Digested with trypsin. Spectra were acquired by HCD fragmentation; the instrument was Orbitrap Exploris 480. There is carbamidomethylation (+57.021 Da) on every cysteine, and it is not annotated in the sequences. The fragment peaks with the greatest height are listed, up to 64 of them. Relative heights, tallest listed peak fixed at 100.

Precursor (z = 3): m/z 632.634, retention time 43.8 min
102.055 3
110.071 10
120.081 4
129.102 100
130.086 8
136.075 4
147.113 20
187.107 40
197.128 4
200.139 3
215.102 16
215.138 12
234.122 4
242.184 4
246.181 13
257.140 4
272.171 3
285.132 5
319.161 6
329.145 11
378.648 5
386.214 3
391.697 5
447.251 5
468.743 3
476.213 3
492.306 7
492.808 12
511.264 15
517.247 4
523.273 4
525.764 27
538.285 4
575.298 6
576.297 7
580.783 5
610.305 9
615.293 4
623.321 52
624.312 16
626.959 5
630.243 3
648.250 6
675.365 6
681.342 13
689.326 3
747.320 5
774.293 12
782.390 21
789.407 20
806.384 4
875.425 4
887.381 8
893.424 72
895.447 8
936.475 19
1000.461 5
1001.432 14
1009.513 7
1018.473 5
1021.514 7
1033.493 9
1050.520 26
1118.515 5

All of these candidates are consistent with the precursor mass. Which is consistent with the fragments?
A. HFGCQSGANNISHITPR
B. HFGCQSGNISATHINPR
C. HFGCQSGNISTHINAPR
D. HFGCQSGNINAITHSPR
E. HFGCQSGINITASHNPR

Option E.

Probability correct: 99%
Peak assignments:
* 110.071 = imm H
* 120.081 = imm F
* 257.140 = a2
* 272.171 = y2
* 285.132 = b2
* 378.648 = b7-H2O^2
* 386.214 = y3
* 391.697 = y7^2
* 523.273 = y4
* 610.305 = y5
* 626.959 = p-NH3^3
* 630.243 = b5
* 681.342 = y6
* 774.293 = b7
* 782.390 = y7
* 806.384 = y15^2
* 887.381 = b8
* 1001.432 = b9
* 1009.513 = y9
Apparently also in the isolation window: DVNFNVEKGDK (2+, m/z 632.81): y1 147.113, b2 215.102, y3 319.161, b3 329.145, b4 476.213, y5 576.297, y6 675.365, b6 689.326, y7 789.407, y8 936.475, y9 1050.520, b10 1118.515